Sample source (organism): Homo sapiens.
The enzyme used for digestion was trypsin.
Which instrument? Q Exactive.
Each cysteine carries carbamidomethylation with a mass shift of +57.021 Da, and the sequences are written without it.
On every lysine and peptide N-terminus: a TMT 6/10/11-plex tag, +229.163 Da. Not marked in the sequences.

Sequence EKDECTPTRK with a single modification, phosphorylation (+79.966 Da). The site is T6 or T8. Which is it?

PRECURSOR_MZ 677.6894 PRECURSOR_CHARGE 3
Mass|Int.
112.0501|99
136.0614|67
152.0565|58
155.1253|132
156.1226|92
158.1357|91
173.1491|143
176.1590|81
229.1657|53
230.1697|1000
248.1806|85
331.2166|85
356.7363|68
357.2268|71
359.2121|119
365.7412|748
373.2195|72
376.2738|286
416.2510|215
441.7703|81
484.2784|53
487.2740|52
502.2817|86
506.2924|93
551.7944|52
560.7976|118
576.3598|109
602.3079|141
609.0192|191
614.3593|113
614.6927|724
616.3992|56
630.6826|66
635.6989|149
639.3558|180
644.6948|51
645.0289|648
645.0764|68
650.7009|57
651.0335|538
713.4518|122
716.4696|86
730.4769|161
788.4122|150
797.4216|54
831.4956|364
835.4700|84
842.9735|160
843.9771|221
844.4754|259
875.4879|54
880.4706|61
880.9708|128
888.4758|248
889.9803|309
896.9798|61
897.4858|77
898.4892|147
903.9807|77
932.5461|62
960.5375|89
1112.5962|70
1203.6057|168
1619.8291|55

y4++ at 365.7412 and y4 at 730.4769: consistent with T6, not with T8. The position is T6, as in EKDECT[Phospho]PTRK.

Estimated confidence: 99%
Fragment ions:
230.1697: cleaved tag
331.2166: a1
356.7363: y4-H2O++
357.2268: y4-NH3++
359.2121: b1
365.7412: y4++
376.2738: y1
416.2510: b3++
487.2740: y6-H3PO4++
602.3079: b6-H3PO4++
616.3992: y3-NH3
645.0289: precursor-H3PO4+++
713.4518: y4-NH3
716.4696: b2
730.4769: y4
831.4956: b3
932.5461: a4
960.5375: b4
1203.6057: b6-H3PO4